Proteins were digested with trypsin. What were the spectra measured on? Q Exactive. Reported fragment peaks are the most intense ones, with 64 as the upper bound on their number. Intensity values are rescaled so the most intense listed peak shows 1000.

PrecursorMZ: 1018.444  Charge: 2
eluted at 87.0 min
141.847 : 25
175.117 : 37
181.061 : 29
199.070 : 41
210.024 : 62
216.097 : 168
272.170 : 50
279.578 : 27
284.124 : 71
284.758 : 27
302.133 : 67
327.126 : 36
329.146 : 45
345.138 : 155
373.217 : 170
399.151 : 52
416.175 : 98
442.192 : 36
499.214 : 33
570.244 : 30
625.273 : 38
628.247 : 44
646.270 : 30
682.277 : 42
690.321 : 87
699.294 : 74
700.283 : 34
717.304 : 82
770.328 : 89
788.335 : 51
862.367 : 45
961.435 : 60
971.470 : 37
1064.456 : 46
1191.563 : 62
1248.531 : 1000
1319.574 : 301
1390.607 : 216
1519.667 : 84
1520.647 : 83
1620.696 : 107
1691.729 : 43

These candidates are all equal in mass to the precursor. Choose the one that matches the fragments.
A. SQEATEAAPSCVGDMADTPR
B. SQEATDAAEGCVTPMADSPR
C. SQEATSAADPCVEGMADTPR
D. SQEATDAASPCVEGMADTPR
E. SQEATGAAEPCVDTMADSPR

Answer A: SQEATEAAPSCVGDMADTPR. Compare the matched b and y ions: 19 for A, 8 for B, 10 for C, 10 for D and 8 for E.

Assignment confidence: strong
Fragment matches:
  1248.531 y12
  1319.574 y13
  1390.607 y14
  373.217 y3
  216.097 b2
  345.138 b3
  1620.696 y16
  416.175 b4
  770.328 b8-H2O
  690.321 y6
  1519.667 y15
  717.304 b7
  699.294 b7-H2O
  284.124 int(EAT-H2O)
  302.133 int(EAT)
  961.435 y9
  399.151 b4-NH3
  788.335 b8
  272.170 y2
  1064.456 y10
  862.367 y8
  329.146 int(QEA)
  628.247 b6-H2O
  1691.729 y17
  199.070 b2-NH3
  175.117 y1
  327.126 b3-H2O
  700.283 b7-NH3
  499.214 b5-H2O
  646.270 b6